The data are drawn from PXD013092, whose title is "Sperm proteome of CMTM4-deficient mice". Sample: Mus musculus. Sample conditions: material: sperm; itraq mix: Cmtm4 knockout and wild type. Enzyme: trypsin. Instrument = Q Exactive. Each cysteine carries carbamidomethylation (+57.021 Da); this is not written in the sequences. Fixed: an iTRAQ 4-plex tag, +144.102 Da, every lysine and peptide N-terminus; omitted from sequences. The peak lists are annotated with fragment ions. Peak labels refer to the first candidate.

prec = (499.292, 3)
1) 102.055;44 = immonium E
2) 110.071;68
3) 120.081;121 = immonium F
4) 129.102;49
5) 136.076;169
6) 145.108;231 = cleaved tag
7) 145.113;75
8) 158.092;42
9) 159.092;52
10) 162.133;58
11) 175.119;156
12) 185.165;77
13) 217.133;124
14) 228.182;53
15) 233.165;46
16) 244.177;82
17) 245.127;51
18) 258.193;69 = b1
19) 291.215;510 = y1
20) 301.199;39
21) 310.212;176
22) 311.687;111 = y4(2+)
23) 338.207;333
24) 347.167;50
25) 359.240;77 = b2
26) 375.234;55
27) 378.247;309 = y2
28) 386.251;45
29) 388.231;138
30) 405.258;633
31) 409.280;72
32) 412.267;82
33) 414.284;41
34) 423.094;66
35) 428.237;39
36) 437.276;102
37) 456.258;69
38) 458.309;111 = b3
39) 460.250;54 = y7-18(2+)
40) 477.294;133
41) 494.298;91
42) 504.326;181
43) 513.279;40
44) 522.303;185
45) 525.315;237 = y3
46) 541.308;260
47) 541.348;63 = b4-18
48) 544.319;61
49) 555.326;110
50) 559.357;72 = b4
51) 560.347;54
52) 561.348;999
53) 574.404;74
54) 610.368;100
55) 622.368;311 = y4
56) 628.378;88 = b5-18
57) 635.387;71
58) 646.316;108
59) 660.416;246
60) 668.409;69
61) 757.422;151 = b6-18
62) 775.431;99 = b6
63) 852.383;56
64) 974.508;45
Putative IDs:
  ITVTSEVPFSK: 99%
Cleavages seen: 9 of 10
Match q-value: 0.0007
From protein: Large ribosomal subunit protein eL22 (Rpl22, P67984)
Location: 70-80
Observed mass: 1494.854 Da
Order not shown by the fragments: S5-E6